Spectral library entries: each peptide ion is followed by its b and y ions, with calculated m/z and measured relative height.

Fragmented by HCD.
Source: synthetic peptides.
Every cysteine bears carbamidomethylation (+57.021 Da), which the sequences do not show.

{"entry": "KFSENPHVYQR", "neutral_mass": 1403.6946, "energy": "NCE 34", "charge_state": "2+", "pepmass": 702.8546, "peaks": [[175.119,100,"y1"],[363.203,28,"b3"],[638.807,33,"y10^2+"],[702.368,95,"y5"],[703.341,95,"b6"],[799.421,81,"y6"],[1129.538,34,"y9"],[1276.607,51,"y10"]]}

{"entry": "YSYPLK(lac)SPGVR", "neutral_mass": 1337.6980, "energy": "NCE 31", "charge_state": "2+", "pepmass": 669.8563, "peaks": [[175.119,23,"y1"],[251.103,28,"b2"],[331.209,4,"y3"],[358.208,2,"y6^2+"],[414.751,8,"y7^2+"],[428.262,12,"y4"],[463.277,85,"y8^2+"],[511.219,2,"b4"],[515.294,29,"y5"],[544.809,30,"y9^2+"],[582.800,1,"b10^2+"],[624.303,1,"b5"],[715.410,25,"y6"],[824.419,6,"b6"],[828.494,21,"y7"],[925.547,100,"y8"],[1008.504,1,"b8"],[1088.610,12,"y9"],[1164.594,1,"b10"],[1175.642,4,"y10"]]}

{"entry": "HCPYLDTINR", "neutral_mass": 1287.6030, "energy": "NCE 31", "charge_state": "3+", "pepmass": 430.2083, "peaks": [[175.119,51,"y1"],[279.610,7,"b4^2+"],[289.162,41,"y2"],[298.097,100,"b2"],[336.152,5,"b5^2+"],[395.150,22,"b3"],[402.246,52,"y3"],[503.294,62,"y4"],[558.213,82,"b4"],[576.279,6,"y9^2+"],[618.321,82,"y5"],[671.297,11,"b5"],[731.405,8,"y6"],[786.324,17,"b6"],[887.372,3,"b7"]]}

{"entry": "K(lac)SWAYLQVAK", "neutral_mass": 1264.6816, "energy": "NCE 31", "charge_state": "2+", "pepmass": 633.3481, "peaks": [[147.113,100,"y1"],[218.150,30,"y2"],[288.155,38,"b2"],[317.218,12,"y3"],[411.213,18,"b6^2+"],[445.277,15,"y4"],[474.235,30,"b3"],[475.243,14,"b7^2+"],[489.774,4,"y8^2+"],[545.272,20,"b4"],[558.361,13,"y5"],[708.335,9,"b5"],[721.424,25,"y6"],[792.461,26,"y7"],[821.419,3,"b6"],[949.478,1,"b7"],[978.541,37,"y8"],[1065.573,25,"y9"]]}

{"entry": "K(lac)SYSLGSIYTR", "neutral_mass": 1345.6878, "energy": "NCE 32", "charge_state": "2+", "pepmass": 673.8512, "peaks": [[175.119,21,"y1"],[276.167,15,"y2"],[288.155,49,"b2"],[326.171,1,"b5^2+"],[405.229,4,"y7^2+"],[439.230,22,"y3"],[451.219,30,"b3"],[530.277,3,"y9^2+"],[536.271,3,"b9^2+"],[538.251,13,"b4"],[552.314,7,"y4"],[639.346,16,"y5"],[651.335,1,"b5"],[696.367,100,"y6"],[708.356,2,"b6"],[795.388,1,"b7"],[809.452,44,"y7"],[896.484,79,"y8"],[908.472,2,"b8"],[1059.547,67,"y9"],[1146.579,55,"y10"]]}

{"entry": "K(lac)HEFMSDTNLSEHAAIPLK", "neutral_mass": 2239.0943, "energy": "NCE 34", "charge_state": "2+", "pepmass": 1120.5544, "peaks": [[147.113,16,"y1"],[260.197,9,"y2"],[338.182,100,"b2"],[357.250,55,"y3"],[467.225,34,"b3"],[614.293,10,"b4"],[745.334,5,"b5"],[814.854,9,"b13^2+"],[832.366,5,"b6"],[850.373,17,"b14^2+"],[885.891,12,"b15^2+"],[947.393,5,"b7"],[1495.775,7,"y14"]]}

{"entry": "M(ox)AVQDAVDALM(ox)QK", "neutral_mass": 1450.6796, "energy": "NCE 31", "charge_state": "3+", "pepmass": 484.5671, "peaks": [[147.113,67,"y1"],[219.080,25,"b2"],[268.149,10,"y4^2+"],[275.171,15,"y2"],[303.668,8,"y5^2+"],[318.148,36,"b3"],[410.715,6,"y7^2+"],[422.207,50,"y3"],[446.207,18,"b4"],[503.747,7,"y9^2+"],[535.291,59,"y4"],[561.234,68,"b5"],[606.328,44,"y5"],[632.271,55,"b6"],[721.355,100,"y6"],[731.339,4,"b7"],[820.423,27,"y7"],[846.366,5,"b8"],[891.460,3,"y8"]]}

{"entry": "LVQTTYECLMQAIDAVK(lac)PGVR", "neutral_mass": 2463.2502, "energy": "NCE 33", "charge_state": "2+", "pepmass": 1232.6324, "peaks": [[175.119,84,"y1"],[428.262,100,"y4"],[442.266,21,"b4"],[628.378,40,"y5"],[798.483,61,"y7"],[913.510,27,"y8"],[1097.631,30,"y10"],[1225.690,33,"y11"],[1356.730,28,"y12"]]}

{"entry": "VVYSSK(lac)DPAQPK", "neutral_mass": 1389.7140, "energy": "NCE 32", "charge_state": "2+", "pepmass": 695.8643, "peaks": [[147.113,23,"y1"],[199.144,100,"b2"],[244.166,93,"y2"],[362.207,13,"b3"],[372.224,14,"y3"],[428.232,7,"y7^2+"],[443.261,2,"y4"],[471.748,13,"y8^2+"],[515.264,8,"y9^2+"],[536.271,3,"b5"],[540.314,87,"y5"],[596.796,8,"y10^2+"],[646.330,11,"y11^2+"],[655.341,33,"y6"],[736.388,1,"b6"],[851.415,7,"b7"],[855.457,21,"y7"],[942.489,42,"y8"],[1019.504,3,"b9"],[1029.521,58,"y9"],[1147.563,1,"b10"],[1192.584,80,"y10"],[1291.653,4,"y11"]]}

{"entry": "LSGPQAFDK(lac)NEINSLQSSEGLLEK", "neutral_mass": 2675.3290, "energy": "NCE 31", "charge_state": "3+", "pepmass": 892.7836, "peaks": [[147.113,72,"y1"],[201.123,85,"b2"],[258.145,32,"b3"],[276.155,27,"y2"],[388.213,2,"y7^2+"],[389.239,47,"y3"],[483.256,29,"b5"],[495.759,5,"y9^2+"],[502.324,9,"y4"],[554.293,47,"b6"],[559.345,27,"y5"],[630.299,37,"b11^2+"],[686.841,4,"b12^2+"],[688.388,16,"y6"],[701.362,31,"b7"],[743.862,11,"b13^2+"],[775.420,59,"y7"],[787.378,34,"b14^2+"],[816.389,15,"b8"],[862.452,100,"y8"],[907.950,6,"b16^2+"],[990.510,78,"y9"],[1016.505,20,"b9"],[1059.503,4,"b19^2+"],[1088.014,6,"b20^2+"],[1097.547,21,"y19^2+"],[1103.594,30,"y10"],[1130.548,2,"b10"],[1144.556,7,"b21^2+"],[1190.626,39,"y11"],[1259.590,38,"b11"],[1304.669,48,"y12"],[1372.674,2,"b12"],[1417.753,3,"y13"],[1660.839,3,"y15"]]}

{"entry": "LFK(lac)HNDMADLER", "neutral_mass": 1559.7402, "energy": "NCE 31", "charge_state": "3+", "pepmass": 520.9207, "peaks": [[175.119,74,"y1"],[261.160,16,"b2"],[299.671,2,"b4^2+"],[302.158,5,"y5^2+"],[304.162,36,"y2"],[356.692,9,"b5^2+"],[414.206,59,"b6^2+"],[417.246,86,"y3"],[461.276,13,"b3"],[479.726,5,"b7^2+"],[515.245,7,"b8^2+"],[532.273,84,"y4"],[550.743,67,"y9^2+"],[598.335,4,"b4"],[603.310,100,"y5"],[650.801,73,"y10^2+"],[712.378,4,"b5"],[724.335,63,"y11^2+"],[734.350,28,"y6"],[827.405,39,"b6"],[849.377,7,"y7"],[958.445,3,"b7"],[963.420,33,"y8"],[1100.479,20,"y9"],[1144.509,9,"b9"]]}